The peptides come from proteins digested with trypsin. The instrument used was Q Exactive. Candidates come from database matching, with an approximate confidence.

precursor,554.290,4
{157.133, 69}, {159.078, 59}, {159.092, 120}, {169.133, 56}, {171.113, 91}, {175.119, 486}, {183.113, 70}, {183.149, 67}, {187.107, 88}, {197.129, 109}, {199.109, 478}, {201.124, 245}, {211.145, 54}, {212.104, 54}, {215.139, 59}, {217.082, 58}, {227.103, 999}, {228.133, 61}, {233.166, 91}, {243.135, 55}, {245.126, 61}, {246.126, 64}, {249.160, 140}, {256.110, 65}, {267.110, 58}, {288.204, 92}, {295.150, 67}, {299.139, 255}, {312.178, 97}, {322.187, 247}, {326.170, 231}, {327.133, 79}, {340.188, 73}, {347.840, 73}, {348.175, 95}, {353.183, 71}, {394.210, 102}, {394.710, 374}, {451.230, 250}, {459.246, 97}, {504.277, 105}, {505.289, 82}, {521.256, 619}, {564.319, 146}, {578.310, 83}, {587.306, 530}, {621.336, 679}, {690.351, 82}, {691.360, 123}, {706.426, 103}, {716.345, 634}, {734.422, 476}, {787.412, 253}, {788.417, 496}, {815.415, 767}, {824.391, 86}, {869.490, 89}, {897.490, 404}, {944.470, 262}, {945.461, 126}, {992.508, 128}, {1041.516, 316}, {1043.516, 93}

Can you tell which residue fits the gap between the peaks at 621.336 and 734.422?
Gap of 113.086 observed, consistent with residue mass 113.084 for leucine or isoleucine (L/I).

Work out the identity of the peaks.
mz,ion
157.133,a2
171.113,int(LG)
175.119,y1
183.149,int(LP-CO)
199.109,int(PE-CO)
211.145,int(LP)
215.139,int(EL-CO)
227.103,int(PE)
243.135,int(EL)
267.110,int(HE)
295.150,y2-NH3
299.139,int(YY-CO)
312.178,y2
322.187,b3
326.170,int(PEV)
327.133,int(YY)
340.188,int(LPE)
347.840,y9(3+)
348.175,y9(3+) isotope
451.230,b4
459.246,y3
521.256,y9(2+)
564.319,b5
578.310,b10-H2O(2+)
587.306,y5
621.336,b6
691.360,b12-H2O(2+)
706.426,a7
716.345,y6
734.422,b7
815.415,y7
869.490,a8
897.490,b8
944.470,y8
1041.516,y9

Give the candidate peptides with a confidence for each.
ALHELGIYYLPEVEGAFHR 0.99